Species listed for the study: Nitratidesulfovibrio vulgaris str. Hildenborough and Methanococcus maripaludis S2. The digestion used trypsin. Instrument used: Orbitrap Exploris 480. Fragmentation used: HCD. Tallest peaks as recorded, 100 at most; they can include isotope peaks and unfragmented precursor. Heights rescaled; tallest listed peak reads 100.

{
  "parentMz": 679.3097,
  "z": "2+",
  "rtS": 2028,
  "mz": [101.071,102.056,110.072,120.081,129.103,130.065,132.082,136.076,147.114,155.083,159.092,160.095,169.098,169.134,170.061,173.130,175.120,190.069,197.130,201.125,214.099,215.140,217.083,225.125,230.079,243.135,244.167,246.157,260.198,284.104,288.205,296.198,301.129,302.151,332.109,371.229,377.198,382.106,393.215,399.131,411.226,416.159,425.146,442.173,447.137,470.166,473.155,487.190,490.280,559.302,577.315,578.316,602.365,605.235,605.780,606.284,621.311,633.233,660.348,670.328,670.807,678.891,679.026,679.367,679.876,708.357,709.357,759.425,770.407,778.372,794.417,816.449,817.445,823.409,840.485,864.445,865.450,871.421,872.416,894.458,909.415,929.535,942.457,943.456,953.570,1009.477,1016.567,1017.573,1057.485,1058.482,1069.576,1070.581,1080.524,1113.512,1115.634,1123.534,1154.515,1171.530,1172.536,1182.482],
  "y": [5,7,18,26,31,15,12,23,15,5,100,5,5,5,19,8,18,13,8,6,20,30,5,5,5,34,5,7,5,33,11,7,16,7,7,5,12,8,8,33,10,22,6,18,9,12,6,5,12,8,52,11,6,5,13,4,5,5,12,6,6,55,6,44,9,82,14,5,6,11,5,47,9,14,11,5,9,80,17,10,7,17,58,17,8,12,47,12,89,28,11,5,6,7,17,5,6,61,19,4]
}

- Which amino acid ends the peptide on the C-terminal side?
  R = arginine.

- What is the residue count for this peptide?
  Number of residues: 11.

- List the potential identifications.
  WNDAYMSLMAR [0.99]

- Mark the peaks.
  y(1) at 175.12, y(2) at 246.16, y(3) at 377.20, y(4) at 490.28, y(5) at 577.32, y(6) at 708.36, y(7) at 871.42, y(8) at 942.46, y(9) at 1057.49, y(10) at 1171.53, b(2) at 301.13, b(3) at 416.16, y(5)-H2O at 559.30, b(2)-NH3 at 284.10, b(3)-NH3 at 399.13, b(4)-NH3 at 470.17, b(5)-NH3 at 633.23, internal-SL-CO at 173.13, internal-SL at 201.13, internal-ND at 230.08, imm Y at 136.08, imm W at 159.09, imm W M+1 at 160.10, y(5) M+1 at 578.32, y(6) M+1 at 709.36, y(8) M+1 at 943.46, y(9) M+1 at 1058.48, y(10) M+1 at 1172.54
Likely interfering peptide: ELVSLGQELELK (2+), giving y(1) at 147.11, b(2) at 243.14, y(2) at 260.20, y(6) at 759.43, y(7) at 816.45, y(8) at 929.54, y(9) at 1016.57, y(10) at 1115.63